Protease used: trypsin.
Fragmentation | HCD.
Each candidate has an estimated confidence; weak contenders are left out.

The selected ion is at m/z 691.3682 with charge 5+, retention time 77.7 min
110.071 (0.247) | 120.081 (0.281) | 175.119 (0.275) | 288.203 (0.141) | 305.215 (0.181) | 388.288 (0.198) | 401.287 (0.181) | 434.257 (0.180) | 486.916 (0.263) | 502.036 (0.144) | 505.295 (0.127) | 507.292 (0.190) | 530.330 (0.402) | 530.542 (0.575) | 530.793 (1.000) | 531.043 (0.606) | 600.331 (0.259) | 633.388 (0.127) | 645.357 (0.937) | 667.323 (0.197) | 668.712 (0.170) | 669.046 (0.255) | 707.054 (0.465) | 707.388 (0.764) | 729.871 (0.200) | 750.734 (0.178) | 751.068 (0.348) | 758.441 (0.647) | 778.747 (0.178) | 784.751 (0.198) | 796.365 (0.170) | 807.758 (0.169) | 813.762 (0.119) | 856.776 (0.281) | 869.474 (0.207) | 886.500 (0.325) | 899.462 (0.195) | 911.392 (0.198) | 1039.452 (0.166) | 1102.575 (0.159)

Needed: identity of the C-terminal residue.
Arginine, i.e. R.

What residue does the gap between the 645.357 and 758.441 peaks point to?
gap=113.084; residue=leucine or isoleucine (L/I); residue mass=113.084

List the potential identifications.
EAK(tmtpro)AC(cam)VVHGSDLK(tmtpro)DMTSEQLDEILR
Assignment confidence: 0.99

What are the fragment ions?
110.071 Imm-H, 175.119 y(1), 288.203 y(2), 305.215 cleaved tag, 401.287 y(3), 486.916 b(11)(3+), 530.330 y(4), 600.331 b(8)(2+), 633.388 b(3), 645.357 y(5), 668.712 b(13)(3+), 669.046 b(13)(3+) isotope, 707.054 b(14)(3+), 707.388 b(14)(3+) isotope, 729.871 b(11)(2+), 750.734 b(15)(3+), 751.068 b(15)(3+) isotope, 758.441 y(6), 869.474 y(7)-NH3, 886.500 y(7), 1102.575 y(9)

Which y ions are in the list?
y1, y2, y3, y4, y5, y6, y7 and y9.

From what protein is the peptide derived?
Sodium/potassium-transporting ATPase subunit alpha-2 (Atp1a2, Q6PIE5, Mus musculus), residues 656 to 680.

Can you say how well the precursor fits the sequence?
Against the calculated m/z of 691.3660, the error is +3.2 ppm.

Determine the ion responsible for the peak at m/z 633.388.
At m/z 633.388: b(3), corresponding to the first 3 residues (EAK), charge 1+.